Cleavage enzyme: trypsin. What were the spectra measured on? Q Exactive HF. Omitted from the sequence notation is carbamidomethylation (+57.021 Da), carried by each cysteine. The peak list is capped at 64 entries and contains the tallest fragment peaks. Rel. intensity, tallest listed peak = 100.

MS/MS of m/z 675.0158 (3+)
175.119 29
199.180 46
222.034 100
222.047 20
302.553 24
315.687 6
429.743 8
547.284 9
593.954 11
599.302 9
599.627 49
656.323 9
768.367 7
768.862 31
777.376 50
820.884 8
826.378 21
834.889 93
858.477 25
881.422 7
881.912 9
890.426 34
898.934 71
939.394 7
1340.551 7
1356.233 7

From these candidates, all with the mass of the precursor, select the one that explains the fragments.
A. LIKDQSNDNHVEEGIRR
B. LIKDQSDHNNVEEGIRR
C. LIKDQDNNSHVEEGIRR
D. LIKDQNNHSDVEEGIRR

The answer is D. Ion matches (b and y): 7 for A, 7 for B, 7 for C and 9 for D.

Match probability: 99%
Ions assigned: [(834.889, "y14++"), (898.934, "y15++"), (777.376, "y13++"), (599.627, "y15+++"), (199.180, "a2"), (890.426, "y15-NH3++"), (768.862, "y13-NH3++"), (175.119, "y1"), (858.477, "y7"), (826.378, "y14-NH3++"), (599.302, "y10++"), (656.323, "y11++"), (429.743, "y7++"), (768.367, "y13-H2O++"), (315.687, "y5++")]